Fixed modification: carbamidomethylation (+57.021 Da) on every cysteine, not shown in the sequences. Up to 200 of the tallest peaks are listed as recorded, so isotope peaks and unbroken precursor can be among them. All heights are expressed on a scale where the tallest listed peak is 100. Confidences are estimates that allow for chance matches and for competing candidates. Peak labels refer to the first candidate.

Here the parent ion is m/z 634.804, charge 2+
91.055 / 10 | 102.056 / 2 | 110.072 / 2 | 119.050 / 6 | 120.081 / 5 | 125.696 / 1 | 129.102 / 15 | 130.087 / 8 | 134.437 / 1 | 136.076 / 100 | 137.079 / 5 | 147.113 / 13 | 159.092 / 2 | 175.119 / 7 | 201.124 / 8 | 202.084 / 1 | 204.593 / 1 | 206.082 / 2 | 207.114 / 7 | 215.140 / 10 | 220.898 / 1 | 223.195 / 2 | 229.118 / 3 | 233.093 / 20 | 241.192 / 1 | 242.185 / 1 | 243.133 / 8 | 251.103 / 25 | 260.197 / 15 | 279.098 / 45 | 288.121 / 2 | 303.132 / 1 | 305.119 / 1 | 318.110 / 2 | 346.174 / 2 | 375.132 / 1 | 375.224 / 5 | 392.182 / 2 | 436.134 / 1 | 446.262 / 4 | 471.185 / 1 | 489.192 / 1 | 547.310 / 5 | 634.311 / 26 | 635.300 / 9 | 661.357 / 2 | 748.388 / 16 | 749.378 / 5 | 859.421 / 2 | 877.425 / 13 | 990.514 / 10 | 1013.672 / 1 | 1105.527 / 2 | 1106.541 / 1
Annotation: Imm-E at 102.056, y1-H2O at 129.102, y1-NH3 at 130.087, Imm-Y at 136.076, Imm-Y M+1 at 137.079, y1 at 147.113, int DL-CO at 201.124, int SN at 202.084, int LE-CO at 215.140, int DL at 229.118, y2-H2O at 242.185, int LE at 243.133, a2 at 251.103, y2 at 260.197, b2 at 279.098, int TAD at 288.121, int SNT at 303.132, y3 at 375.224, b3 at 392.182, y4 at 446.262, y5 at 547.310, y6 at 661.357, y7 at 748.388, y8-H2O at 859.421, y8 at 877.425, y9 at 990.514
First choice: YDLESNTADLK
Conf.: very high
Formula: C54H85N13O22
Protein: 40S ribosomal protein S7 (SMACR_06672, A0A8S8ZP33)
Location: 31-41
Species: Sordaria macrospora
Precursor neutral mass: 1267.593 Da

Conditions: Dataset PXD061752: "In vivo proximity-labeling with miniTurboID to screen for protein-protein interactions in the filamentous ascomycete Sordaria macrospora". Origin (species): Sordaria macrospora. Sample conditions: material: mycelium, biotin affinity-enriched proteins; medium: Biomalt maize medium. The digesting enzyme was trypsin. The mass spectrometer was Q Exactive HF. Fragment peaks have been charge-reduced to 1+ wherever their charge could be determined.